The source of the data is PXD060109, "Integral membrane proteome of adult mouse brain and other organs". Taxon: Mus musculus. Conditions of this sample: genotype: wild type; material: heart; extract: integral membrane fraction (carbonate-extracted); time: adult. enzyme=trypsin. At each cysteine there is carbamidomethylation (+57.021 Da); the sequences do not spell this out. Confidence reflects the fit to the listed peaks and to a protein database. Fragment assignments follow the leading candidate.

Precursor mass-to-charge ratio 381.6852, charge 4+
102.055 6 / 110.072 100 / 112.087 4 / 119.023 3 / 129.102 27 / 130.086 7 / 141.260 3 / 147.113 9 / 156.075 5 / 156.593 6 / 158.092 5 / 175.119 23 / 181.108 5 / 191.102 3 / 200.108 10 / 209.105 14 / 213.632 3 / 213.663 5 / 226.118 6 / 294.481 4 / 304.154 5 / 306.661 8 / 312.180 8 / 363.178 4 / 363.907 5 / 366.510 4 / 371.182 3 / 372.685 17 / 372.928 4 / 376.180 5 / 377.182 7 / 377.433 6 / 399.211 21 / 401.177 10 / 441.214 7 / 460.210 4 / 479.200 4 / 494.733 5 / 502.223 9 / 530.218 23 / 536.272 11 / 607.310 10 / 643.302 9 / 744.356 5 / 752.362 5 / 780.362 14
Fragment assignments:
- 102.055: a1
- 110.072: imm. H
- 112.087: imm. R-NH3
- 156.593: y2^2
- 158.092: y1-NH3
- 175.119: y1
- 191.102: y3-H2O^2
- 200.108: y3^2
- 294.481: y7^3
- 304.154: y5^2
- 312.180: y2
- 372.685: y6^2
- 377.182: parent-H2O^4
- 377.433: parent-NH3^4
- 399.211: y3
- 401.177: b3
- 441.214: y7^2
- 494.733: b8^2
- 502.223: a4
- 530.218: b4
- 536.272: y4
- 607.310: y5
- 643.302: b5
- 744.356: y6
- 752.362: a6
- 780.362: b6
Candidate peptides:
  ERDELHHAHSHR [confident, 99%]
Modifications: none
Chemical formula: C62H94N26O20
Theoretical neutral mass: 1522.7138 Da
Intensity explained: 73%
Cleavages seen: 9 of 11
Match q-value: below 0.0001
Protein match: Histidine-rich calcium-binding protein (Hrc, Q9WVE4)
Residues: 203-214
Organism: Mus musculus
Residues whose order the peaks leave open: E1-D3